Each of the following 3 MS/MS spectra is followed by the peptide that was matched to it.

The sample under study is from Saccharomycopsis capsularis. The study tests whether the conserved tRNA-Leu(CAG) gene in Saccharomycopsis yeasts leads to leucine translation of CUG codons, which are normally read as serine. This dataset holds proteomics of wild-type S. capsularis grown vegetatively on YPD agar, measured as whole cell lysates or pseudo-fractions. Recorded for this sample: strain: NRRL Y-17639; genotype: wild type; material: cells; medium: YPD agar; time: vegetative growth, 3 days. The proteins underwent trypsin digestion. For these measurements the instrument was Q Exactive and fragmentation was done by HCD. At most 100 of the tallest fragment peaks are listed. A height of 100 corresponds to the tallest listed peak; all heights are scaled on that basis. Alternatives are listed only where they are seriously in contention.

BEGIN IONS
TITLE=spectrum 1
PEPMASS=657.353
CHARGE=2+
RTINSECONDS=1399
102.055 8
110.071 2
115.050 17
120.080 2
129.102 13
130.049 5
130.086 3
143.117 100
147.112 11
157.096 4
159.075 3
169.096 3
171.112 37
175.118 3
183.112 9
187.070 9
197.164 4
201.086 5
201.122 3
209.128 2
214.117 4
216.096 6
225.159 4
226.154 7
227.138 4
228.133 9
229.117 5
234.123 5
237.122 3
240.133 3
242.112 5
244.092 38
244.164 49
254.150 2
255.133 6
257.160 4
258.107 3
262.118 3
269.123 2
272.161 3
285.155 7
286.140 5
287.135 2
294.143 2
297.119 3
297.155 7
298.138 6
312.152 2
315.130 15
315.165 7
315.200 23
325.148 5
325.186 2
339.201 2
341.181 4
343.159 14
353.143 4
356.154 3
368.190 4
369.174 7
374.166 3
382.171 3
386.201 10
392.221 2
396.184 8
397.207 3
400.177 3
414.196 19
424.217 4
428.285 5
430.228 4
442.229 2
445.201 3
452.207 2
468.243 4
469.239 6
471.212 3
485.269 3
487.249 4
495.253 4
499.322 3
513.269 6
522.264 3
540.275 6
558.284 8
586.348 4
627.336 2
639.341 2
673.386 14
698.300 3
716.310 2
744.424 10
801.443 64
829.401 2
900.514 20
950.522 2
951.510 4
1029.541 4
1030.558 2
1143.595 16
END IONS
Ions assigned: immonium E 102.055 | GG internal 115.050 | y1-H2O 129.102 | y1-NH3 130.086 | a2 143.117 | y1 147.112 | VG internal 157.096 | AS internal 159.075 | AP internal 169.096 | b2 171.112 | GE internal 187.070 | EV-CO internal 201.122 | VGG internal 214.117 | GAS internal 216.096 | y2-H2O 226.154 | y2-NH3 227.138 | b3 228.133 | EV internal 229.117 | GGE internal 244.092 | y2 244.164 | SAL-H2O internal 254.150 | a4 257.160 | SAL internal 272.161 | b4 285.155 | GEV internal 286.140 | VGAS internal 315.165 | y3 315.200 | VGGE internal 343.159 | a5 386.201 | y9-H2O++ 392.221 | b5-H2O 396.184 | b5 414.196 | y4 428.285 | a6 485.269 | b6-H2O 495.253 | y5 499.322 | b6 513.269 | y6 586.348 | y7 673.386 | y8 744.424 | y9 801.443 | y10 900.514 | y11 1029.541 | y13 1143.595
Putative IDs:
  AVGGEVGASSALAPK	99%
Modifications: none

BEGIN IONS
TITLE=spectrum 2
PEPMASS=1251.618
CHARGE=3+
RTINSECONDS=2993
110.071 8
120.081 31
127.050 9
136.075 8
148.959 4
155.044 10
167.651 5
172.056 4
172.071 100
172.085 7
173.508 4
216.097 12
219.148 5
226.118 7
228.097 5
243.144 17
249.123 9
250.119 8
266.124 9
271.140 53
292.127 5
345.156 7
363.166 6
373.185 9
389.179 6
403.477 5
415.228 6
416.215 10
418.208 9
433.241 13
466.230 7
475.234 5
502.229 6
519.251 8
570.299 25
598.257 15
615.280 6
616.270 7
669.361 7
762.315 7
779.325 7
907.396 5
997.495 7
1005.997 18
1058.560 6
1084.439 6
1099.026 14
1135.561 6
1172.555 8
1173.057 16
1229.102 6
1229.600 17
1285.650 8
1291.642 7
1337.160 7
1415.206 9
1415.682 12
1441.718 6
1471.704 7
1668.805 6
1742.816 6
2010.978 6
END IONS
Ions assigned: immonium H 110.071 | immonium F 120.081 | immonium Y 136.075 | b2-NH3 155.044 | b2 172.071 | TN internal 216.097 | a3 243.144 | FT internal 249.123 | QH internal 266.124 | b3 271.140 | YQ internal 292.127 | y4-H2O 415.228 | y4-NH3 416.215 | b4 418.208 | y4 433.241 | b5-NH3 502.229 | b5 519.251 | y5 570.299 | b6-H2O 615.280 | b6-NH3 616.270 | y6 669.361 | b7-NH3 779.325 | b8-NH3 907.396 | y18-NH3++ 997.495 | y18++ 1005.997 | y20++ 1099.026 | y21++ 1172.555 | y21++ M+1 1173.057 | y22++ 1229.102 | y22++ M+1 1229.600 | y23++ 1285.650 | y11 1291.642 | y26++ 1415.206 | b16 1742.816 | y18 2010.978
Putative IDs:
  GNVFTNYQTGTILFGEPATNAQHSFFQLVHQGTK	90%
Modifications: none

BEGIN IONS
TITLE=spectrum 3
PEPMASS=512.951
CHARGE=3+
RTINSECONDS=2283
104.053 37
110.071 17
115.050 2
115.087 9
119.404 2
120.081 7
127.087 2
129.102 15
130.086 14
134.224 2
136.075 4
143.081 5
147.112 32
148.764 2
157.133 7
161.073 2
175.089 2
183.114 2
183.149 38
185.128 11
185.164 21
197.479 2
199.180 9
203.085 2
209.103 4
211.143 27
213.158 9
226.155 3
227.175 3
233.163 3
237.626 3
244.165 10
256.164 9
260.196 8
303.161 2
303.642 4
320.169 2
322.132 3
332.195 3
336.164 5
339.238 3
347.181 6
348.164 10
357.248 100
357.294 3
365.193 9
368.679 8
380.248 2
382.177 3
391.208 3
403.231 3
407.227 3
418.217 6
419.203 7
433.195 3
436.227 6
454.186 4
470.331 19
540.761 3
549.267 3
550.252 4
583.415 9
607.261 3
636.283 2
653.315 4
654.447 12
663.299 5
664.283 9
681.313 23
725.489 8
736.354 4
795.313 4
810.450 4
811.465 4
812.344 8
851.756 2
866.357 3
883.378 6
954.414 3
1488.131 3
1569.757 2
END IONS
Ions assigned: immonium M 104.053 | immonium H 110.071 | GG internal 115.050 | AA-CO internal 115.087 | y1-H2O 129.102 | y1-NH3 130.086 | AA internal 143.081 | y1 147.112 | AL-CO internal 157.133 | AM-CO internal 175.089 | IP-CO internal 183.149 | AL internal 185.128 | LI-CO internal 199.180 | AM internal 203.085 | HA internal 209.103 | IP internal 211.143 | LI internal 227.175 | AAL internal 256.164 | y2 260.196 | b6-H2O++ 303.642 | y3-H2O 339.238 | b3-H2O 347.181 | b3-NH3 348.164 | y3 357.248 | b3 365.193 | b4-H2O 418.217 | b4-NH3 419.203 | b9-H2O++ 433.195 | b4 436.227 | y4 470.331 | b5-H2O 549.267 | b5-NH3 550.252 | y5 583.415 | b6-NH3 607.261 | a7 653.315 | y6 654.447 | b7-H2O 663.299 | b7-NH3 664.283 | b7 681.313 | y7 725.489 | b8-NH3 795.313 | b8 812.344 | b9-NH3 866.357 | b9 883.378 | b10 954.414
Putative IDs:
  QVHAMGGMAALIPIK	99%
Modifications: none